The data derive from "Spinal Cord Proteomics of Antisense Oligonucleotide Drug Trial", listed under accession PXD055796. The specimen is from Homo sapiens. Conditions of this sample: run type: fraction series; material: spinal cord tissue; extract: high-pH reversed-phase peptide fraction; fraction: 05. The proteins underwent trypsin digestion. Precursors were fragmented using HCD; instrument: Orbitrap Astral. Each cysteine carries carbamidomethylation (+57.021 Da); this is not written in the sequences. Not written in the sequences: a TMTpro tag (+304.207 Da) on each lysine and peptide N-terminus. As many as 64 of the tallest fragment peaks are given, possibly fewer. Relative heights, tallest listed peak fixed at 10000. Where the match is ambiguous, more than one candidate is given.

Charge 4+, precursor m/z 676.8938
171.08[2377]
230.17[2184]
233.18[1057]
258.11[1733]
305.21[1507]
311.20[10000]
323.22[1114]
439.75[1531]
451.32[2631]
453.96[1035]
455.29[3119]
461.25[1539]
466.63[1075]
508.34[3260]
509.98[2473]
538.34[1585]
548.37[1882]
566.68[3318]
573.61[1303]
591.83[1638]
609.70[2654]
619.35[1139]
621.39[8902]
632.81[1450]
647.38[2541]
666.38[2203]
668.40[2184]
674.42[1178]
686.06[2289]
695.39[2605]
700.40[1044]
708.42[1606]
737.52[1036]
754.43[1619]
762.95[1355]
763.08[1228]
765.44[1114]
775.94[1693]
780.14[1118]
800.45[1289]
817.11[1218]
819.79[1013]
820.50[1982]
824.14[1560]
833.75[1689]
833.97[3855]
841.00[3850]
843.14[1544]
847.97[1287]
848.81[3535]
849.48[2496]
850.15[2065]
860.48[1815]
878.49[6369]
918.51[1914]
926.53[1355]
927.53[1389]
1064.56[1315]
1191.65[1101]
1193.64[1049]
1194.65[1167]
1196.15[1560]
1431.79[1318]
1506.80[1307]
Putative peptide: KGDKGEIGEP(ox)GSP(ox)GK
Assignment confidence: 90%
Next best: none close
Modifications: oxidation on P10 and oxidation on P13; Precursor mass error: -3.3 ppm; Taxon: Homo sapiens; Order not fixed by the main ion series: G2-D3, K4-E6
Fragment ions:
m/z 171.08: P(ox)G internal
m/z 258.11: P(ox)GS internal
m/z 305.21: whole tag
m/z 311.20: y3(2+)
m/z 439.75: y6(2+)
m/z 451.32: y1
m/z 455.29: b3(2+)
m/z 508.34: y2
m/z 509.98: b6(3+)
m/z 566.68: b8(3+)
m/z 609.70: b9(3+)
m/z 621.39: y3
m/z 647.38: b10(3+)
m/z 666.38: b11(3+)
m/z 695.39: b12(3+)
m/z 708.42: y4
m/z 737.52: b1
m/z 765.44: y5
m/z 841.00: b8-NH3(2+)
m/z 860.48: y6-H2O
m/z 878.49: y6
m/z 1064.56: y8